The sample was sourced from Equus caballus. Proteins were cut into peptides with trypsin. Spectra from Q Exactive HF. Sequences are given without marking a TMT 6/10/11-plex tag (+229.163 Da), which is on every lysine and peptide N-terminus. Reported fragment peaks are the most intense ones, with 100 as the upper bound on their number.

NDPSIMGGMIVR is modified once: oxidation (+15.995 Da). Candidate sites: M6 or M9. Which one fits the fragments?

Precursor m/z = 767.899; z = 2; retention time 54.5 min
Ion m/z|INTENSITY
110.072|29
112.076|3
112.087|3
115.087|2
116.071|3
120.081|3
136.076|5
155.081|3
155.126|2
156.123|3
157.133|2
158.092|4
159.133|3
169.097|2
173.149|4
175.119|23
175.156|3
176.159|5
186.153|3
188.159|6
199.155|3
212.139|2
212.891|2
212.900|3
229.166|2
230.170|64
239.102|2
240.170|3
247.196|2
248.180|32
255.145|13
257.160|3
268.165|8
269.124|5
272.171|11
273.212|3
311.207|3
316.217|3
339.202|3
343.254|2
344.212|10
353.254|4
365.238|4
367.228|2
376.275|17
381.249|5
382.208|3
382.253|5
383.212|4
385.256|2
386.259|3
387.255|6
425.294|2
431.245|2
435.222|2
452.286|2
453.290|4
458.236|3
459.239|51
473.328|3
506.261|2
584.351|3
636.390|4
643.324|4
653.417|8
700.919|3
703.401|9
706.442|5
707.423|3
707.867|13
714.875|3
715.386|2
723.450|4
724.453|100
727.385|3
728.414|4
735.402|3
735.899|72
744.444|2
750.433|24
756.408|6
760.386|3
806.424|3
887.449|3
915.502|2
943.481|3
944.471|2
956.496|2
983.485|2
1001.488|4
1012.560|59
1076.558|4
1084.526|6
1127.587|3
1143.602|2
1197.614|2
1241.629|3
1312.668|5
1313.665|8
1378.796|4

The site is M9, that is, NDPSIMGGM[Oxidation]IVR. There is a fit between b6 at 887.449, b7 at 944.471 and b8 at 1001.488 and M9, and none between b6 at 887.449, b7 at 944.471 and b8 at 1001.488 and M6.

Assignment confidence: confident
Labelled peaks: precursor-CH4SO++ (735.899); intact tag (230.170); y10-CH4SO (1012.560); b2 (459.239); y1 (175.119); b1 (344.212); b5 (756.408); b9-CH4SO (1084.526); y1-NH3 (158.092); y10 (1076.558); b8 (1001.488); a5 (728.414); b4 (643.324); a1 (316.217); y11-CH4SO (1127.587); b6 (887.449); imm R-NH3 (112.087); y6-CH4SO (584.351); y2-NH3 (257.160); b10-CH4SO (1197.614); y7-CH4SO (715.386); b8-H2O (983.485); a2 (431.245); b7 (944.471); y9-CH4SO (915.502)